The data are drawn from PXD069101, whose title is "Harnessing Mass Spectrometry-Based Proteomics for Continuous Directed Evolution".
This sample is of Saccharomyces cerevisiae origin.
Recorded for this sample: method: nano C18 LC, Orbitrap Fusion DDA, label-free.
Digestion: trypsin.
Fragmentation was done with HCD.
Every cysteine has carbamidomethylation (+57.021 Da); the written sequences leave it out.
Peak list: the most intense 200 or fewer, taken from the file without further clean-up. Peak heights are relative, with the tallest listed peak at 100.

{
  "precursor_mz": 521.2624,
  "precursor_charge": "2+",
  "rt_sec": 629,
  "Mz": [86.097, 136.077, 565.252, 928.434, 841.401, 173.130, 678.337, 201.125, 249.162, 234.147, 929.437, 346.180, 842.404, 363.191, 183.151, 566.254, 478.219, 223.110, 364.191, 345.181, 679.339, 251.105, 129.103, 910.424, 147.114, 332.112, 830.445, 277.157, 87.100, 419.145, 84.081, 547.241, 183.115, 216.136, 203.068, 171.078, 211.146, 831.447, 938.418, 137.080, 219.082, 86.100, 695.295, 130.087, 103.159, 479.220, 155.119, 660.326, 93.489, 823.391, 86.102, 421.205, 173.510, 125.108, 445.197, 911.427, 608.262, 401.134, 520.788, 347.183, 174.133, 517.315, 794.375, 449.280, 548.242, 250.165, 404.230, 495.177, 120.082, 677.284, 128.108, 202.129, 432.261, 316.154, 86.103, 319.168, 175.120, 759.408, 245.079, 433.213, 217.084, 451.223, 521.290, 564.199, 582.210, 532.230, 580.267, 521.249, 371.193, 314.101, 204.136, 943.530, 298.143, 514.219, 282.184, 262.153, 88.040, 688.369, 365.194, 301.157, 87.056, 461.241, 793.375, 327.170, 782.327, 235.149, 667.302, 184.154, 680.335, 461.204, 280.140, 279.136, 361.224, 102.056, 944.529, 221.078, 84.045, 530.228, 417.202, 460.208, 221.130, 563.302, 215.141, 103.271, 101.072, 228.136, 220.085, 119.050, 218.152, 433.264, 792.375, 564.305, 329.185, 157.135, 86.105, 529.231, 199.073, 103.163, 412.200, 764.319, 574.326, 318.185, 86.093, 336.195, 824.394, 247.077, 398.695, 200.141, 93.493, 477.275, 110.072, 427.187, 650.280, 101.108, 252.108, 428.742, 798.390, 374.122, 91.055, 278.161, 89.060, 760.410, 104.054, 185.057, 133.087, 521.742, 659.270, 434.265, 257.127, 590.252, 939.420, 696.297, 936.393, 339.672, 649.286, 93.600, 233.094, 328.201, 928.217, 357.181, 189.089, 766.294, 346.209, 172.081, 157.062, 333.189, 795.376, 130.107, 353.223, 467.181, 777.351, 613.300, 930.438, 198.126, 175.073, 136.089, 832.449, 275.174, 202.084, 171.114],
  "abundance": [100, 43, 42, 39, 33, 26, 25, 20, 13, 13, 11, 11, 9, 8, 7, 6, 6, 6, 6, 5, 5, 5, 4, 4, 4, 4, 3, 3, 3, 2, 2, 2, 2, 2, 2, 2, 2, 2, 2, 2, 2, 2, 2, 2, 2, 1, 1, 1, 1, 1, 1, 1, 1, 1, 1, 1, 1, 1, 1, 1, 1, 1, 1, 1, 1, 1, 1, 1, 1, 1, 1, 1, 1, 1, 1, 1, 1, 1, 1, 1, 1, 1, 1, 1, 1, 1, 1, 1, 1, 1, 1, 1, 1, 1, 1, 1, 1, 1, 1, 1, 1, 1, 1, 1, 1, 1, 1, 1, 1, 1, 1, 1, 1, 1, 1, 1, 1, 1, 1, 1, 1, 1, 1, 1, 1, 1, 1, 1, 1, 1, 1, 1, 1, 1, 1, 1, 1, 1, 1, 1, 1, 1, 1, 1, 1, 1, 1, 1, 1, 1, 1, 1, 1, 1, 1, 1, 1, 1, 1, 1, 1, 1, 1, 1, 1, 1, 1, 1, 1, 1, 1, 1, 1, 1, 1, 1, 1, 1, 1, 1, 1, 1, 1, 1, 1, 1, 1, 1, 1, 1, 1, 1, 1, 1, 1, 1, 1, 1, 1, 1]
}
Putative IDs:
* ISYISDESK (99%)
Modified residues: none
Elemental formula: C45H72N10O18
Calculated mass: 1040.5026 Da
Mass error: +7.3 ppm
Protein match: Transaldolase (TAL1, P15019)
Taxon: Saccharomyces cerevisiae
Observed mass: 1040.510 Da
Order taken from the database: none
Marked peaks: [(86.097, "immonium L/I"), (136.077, "immonium Y"), (565.252, "y5"), (928.434, "y8"), (841.401, "y7"), (173.130, "a2"), (678.337, "y6"), (201.125, "b2"), (249.162, "internal YI-CO"), (234.147, "y2"), (929.437, "y8 M+1"), (346.180, "b3-H2O"), (842.404, "y7 M+1"), (363.191, "y3"), (566.254, "y5 M+1"), (478.219, "y4"), (223.110, "internal SY-CO"), (364.191, "internal SYI"), (345.181, "y3-H2O"), (679.339, "y6 M+1"), (251.105, "internal SY"), (129.103, "y1-H2O"), (910.424, "y8-H2O"), (147.114, "y1"), (332.112, "internal SDE"), (277.157, "internal YI"), (419.145, "internal SDES"), (84.081, "immonium K-NH3"), (547.241, "y5-H2O"), (183.115, "b2-H2O"), (216.136, "y2-H2O"), (203.068, "internal SD"), (137.080, "immonium Y M+1"), (130.087, "y1-NH3"), (479.220, "internal YISD"), (660.326, "y6-H2O"), (823.391, "y7-H2O"), (421.205, "y7++"), (445.197, "internal ISDE"), (911.427, "y8-H2O M+1"), (347.183, "b3-H2O M+1"), (174.133, "a2 M+1"), (449.280, "a4"), (548.242, "y5-H2O M+1"), (250.165, "internal YI-CO M+1"), (202.129, "b2 M+1"), (316.154, "internal ISD"), (245.079, "internal DE"), (217.084, "internal ES"), (451.223, "internal SYIS"), (314.101, "internal SDE-H2O"), (298.143, "internal ISD-H2O"), (88.040, "immonium D"), (365.194, "internal SYI M+1"), (235.149, "y2 M+1"), (102.056, "immonium E"), (84.045, "immonium E-H2O"), (460.208, "y4-H2O"), (199.073, "internal ES-H2O"), (412.200, "y7-H2O++"), (336.195, "a3"), (824.394, "y7-H2O M+1"), (477.275, "b4"), (101.108, "immonium K"), (252.108, "internal SY M+1"), (278.161, "internal YI M+1"), (185.057, "internal SD-H2O"), (339.672, "y6++"), (233.094, "internal SY-H2O"), (189.089, "internal ES-CO"), (130.107, "y1-H2O M+1"), (930.438, "y8 M+2"), (175.073, "internal SD-CO")]
Likely also present: DMNDMAVSR (2+), giving y1 175.120, b2 247.077, y2 262.153, y3 361.224, y4 432.261, y5 563.302, y7 792.375